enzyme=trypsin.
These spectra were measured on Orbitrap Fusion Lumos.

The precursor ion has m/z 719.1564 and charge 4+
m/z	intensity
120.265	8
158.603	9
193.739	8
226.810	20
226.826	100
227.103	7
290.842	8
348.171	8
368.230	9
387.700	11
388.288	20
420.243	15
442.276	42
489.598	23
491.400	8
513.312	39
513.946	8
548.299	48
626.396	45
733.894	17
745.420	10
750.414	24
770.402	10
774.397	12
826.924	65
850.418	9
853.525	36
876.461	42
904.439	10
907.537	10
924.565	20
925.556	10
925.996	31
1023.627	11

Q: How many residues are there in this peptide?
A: 21 residues in total.

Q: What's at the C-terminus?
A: Arginine (R)

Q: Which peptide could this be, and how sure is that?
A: {"(tmtpro)-DQPEEMK(tmtpro)ADVVVANILAGPLR": "99%"}

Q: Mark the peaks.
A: {"y4+": 442.276, "y5+": 513.312, "y6+": 626.396, "y8+": 853.525, "y9+": 924.565, "y10+": 1023.627, "b1+": 420.243, "b2+": 548.299, "b4+": 774.397, "b7++": 733.894, "b9++": 826.924, "b10++": 876.461, "b11++": 925.996, "y3-NH3+": 368.230, "y9-NH3+": 907.537, "int. PE": 227.103, "int. MK(tmtpro)AD": 750.414}

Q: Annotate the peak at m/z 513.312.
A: Identity of m/z 513.312: y5+ - the last 5 residues (AGPLR), charge 1+.

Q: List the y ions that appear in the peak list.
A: y4, y5, y6, y8, y9 and y10.

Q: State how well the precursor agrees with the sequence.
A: The deviation from the calculated m/z of 719.1567 is -0.4 ppm.